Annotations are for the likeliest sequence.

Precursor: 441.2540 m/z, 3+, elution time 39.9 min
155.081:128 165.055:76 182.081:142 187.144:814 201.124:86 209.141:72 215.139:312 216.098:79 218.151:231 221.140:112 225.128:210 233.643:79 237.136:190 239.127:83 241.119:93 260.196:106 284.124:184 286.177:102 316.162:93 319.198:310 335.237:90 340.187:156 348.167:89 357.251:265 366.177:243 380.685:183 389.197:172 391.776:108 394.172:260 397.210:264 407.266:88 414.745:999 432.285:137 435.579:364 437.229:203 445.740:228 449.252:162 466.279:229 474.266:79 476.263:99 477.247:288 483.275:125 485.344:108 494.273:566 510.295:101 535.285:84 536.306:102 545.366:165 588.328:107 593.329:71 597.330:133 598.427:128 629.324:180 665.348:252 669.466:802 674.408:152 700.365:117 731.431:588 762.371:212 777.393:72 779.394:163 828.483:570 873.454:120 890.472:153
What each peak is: [(218.151, "y2 +AK"), (319.198, "y3 +T"), (432.285, "y4 +I"), (545.366, "y5 +L"), (674.408, "y6 +E"), (731.431, "y7 +G"), (828.483, "y8 +P"), (414.745, "y8^2+"), (483.275, "y9^2+ +H"), (597.330, "y11^2+ +EV"), (494.273, "b4"), (777.393, "b7 +PGE"), (389.197, "b7^2+"), (890.472, "b8 +L"), (445.740, "b8^2+"), (588.328, "b11^2+ +ITA"), (201.124, "y2-17"), (474.266, "y9-18^2+"), (241.119, "b2-17"), (340.187, "b3-17"), (476.263, "b4-18"), (477.247, "b4-17"), (239.127, "b4-17^2+"), (316.162, "b6-17^2+"), (380.685, "b7-17^2+"), (873.454, "b8-17"), (437.229, "b8-17^2+"), (466.279, "a4"), (435.579, "parent-17^3+"), (155.081, "PG internal"), (187.144, "IT-28 internal"), (209.141, "VH-28 internal"), (215.139, "IT internal"), (237.136, "VH internal"), (284.124, "PGE internal"), (286.177, "ITA internal"), (348.167, "EVH-18 internal"), (366.177, "EVH internal"), (397.210, "PGEL internal"), (510.295, "PGELI internal")]
Possible peptides: {"KEVHPGELITAK": 0.99}
Mods: none
Molecular formula: C59H100N16O18
Error: +0.0 ppm
Explained intensity: 70%
From protein: 3-isopropylmalate dehydratase large subunit (leuC, O67078)
Protein positions: 17-28
Precursor neutral mass: 1320.740 Da
Stretches of unproven order: E2-V3

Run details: Species of origin: Aquifex aeolicus. The sample: strain: VF5; material: cells; medium: SME mineral medium with thiosulfate under H2/CO2; time: late exponential phase; extract: total protein extract (5% SDS), S-Trap digestion. Digest: trypsin. Fragmentation by HCD; spectra measured on Q Exactive.